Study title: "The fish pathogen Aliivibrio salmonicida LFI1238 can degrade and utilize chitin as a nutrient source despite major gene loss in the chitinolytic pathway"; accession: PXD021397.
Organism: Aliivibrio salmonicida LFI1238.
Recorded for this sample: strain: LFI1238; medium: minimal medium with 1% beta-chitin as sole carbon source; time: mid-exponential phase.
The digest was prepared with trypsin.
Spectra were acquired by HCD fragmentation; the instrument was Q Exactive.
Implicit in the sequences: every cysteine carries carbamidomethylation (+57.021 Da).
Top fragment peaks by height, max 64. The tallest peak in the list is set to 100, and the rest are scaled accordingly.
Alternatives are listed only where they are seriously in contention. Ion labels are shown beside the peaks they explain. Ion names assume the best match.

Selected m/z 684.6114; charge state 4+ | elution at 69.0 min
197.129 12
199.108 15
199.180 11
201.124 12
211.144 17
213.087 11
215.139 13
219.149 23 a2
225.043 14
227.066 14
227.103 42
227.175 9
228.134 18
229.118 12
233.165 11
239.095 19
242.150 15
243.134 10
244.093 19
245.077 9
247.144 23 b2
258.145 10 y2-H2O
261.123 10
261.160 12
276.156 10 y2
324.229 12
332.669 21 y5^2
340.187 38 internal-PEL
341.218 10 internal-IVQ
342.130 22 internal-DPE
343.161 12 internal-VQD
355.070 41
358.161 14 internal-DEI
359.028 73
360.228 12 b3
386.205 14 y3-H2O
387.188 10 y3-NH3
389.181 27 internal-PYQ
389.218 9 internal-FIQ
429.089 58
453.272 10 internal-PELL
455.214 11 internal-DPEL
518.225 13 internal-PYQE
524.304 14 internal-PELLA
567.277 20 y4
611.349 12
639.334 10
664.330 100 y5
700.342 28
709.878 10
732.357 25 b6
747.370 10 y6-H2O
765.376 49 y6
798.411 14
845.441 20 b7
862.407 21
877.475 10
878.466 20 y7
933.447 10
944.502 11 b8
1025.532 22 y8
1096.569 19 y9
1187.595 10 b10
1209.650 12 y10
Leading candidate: VFIQDEIVQDPELLAFLTPYQEK
Assignment confidence: 99%
Also possible: n/a
Modified residues: none
Elemental formula: C128H195N27O39
Theoretical neutral mass: 2734.4105 Da
Share of listed intensity explained: 51%
Bond coverage: 14 of 22
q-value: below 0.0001
Protein: 5'-nucleotidase (nutA, B6EHI5)
Residues: 336-358
Species: Aliivibrio salmonicida
Order not fixed by the main ion series: V1-F2, Q4-E6, Q9-D10, P11-L13, Y20-Q21, E22-K23